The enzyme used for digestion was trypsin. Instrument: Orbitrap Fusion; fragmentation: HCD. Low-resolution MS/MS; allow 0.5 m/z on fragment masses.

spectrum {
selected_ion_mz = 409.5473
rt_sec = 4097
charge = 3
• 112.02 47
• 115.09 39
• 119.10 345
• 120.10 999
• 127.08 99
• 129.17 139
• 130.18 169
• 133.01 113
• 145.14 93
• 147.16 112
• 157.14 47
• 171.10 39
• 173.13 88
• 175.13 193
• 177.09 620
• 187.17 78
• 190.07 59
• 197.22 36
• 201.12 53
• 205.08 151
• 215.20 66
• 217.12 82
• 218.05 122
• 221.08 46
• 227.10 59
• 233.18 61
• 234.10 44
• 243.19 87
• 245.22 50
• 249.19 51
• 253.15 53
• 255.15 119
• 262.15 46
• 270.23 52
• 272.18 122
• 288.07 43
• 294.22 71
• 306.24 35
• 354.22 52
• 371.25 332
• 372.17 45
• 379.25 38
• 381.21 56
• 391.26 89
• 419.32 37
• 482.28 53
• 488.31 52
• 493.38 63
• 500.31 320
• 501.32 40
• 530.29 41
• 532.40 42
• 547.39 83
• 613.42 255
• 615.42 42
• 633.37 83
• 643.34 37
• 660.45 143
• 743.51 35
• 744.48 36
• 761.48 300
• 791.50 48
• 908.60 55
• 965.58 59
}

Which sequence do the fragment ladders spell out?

Precursor (3+) at m/z 409.5473: neutral mass 1225.620 Da.

For the y series, read from the C-terminus and start from water plus a proton (19.018):
y1 147.16: +128.14 = K/Q
y2 294.22: +147.06 = F
y3 391.26: +97.04 = P
y4 547.39: +156.13 = R
y5 660.45: +113.06 = L/I
y6 761.48: +101.03 = T
y7 908.60: +147.12 = F
y8 965.58: +56.98 = G
What remains between the final y ion and the whole peptide (MH+)? 261.05 = possibly C(+57.02) + T, or F + N, or M(+15.99) + N (order not shown)

Result: <gap 261.05>GFTLRPF(K/Q), incomplete where a mass is shown. Mass does not tell L from I, so L stands for either.

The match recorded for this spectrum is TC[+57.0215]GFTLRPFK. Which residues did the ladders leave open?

261.05 Da is TC[+57.0215], whose residues add up to 261.078.
Its calculated mass is 1225.628 Da, and the precursor gives 1225.620.

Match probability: 99%
Peak labels:
m/z 147.16: y1
m/z 294.22: y2
m/z 391.26: y3
m/z 547.39: y4
m/z 660.45: y5
m/z 761.48: y6
m/z 381.21: y6^2
m/z 908.60: y7
m/z 965.58: y8
m/z 262.15: b2
m/z 129.17: y1-H2O
m/z 130.18: y1-NH3
m/z 530.29: y4-NH3
m/z 743.51: y6-H2O
m/z 744.48: y6-NH3
m/z 120.10: imm. F